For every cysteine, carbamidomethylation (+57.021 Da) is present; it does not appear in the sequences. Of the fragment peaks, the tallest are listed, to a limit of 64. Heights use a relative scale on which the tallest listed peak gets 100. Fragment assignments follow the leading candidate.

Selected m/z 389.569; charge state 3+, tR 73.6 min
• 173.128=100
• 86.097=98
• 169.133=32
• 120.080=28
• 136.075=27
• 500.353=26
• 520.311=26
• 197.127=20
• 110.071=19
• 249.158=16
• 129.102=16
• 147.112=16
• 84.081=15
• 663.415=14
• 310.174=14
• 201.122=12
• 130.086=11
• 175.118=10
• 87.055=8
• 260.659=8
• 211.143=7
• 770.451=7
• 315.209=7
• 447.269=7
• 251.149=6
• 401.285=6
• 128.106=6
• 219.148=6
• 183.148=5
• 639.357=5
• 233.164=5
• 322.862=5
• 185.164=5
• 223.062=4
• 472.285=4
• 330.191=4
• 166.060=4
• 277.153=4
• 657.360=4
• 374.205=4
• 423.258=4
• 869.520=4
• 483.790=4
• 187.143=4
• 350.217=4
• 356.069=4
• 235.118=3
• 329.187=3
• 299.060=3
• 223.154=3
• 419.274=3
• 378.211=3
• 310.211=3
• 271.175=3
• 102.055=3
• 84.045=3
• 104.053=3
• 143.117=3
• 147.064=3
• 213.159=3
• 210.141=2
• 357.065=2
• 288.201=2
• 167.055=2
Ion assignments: 147.112 y1 +K | 310.174 y2 +Y | 423.258 y3 +L | 520.311 y4 +P | 260.659 y4++ | 329.187 y5++ +H | 770.451 y6 +I | 869.520 y7 +V | 483.790 y8++ +P | 322.862 y8+++ | 201.122 b2 +SL | 129.102 y1-H2O | 130.086 y1-NH3 | 173.128 a2 | 169.133 internal-PV-CO | 183.148 internal-LP-CO | 185.164 internal-VI-CO | 197.127 internal-PV | 211.143 internal-LP | 213.159 internal-VI | 223.154 internal-IH-CO | 235.118 internal-HP | 249.158 internal-LY-CO | 251.149 internal-IH | 277.153 internal-LY | 310.211 internal-LPV | 350.217 internal-VIH | 374.205 internal-PLY | 447.269 internal-PVIH | 84.081 Imm-K-NH3 | 86.097 Imm-L/I | 110.071 Imm-H | 136.075 Imm-Y
Sequence: SLPVIHPLYK - 0.99
Monoisotopic mass: 1165.6859 Da
Share of listed intensity explained: 73%
Bonds covered: 8 of 9
Neutral mass: 1165.685 Da

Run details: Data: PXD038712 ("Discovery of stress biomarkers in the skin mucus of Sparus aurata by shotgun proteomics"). Organism of origin: Sparus aurata. Sample conditions: material: skin mucus; treatment: hypoxia. The protease used was trypsin. Spectra from Q Exactive.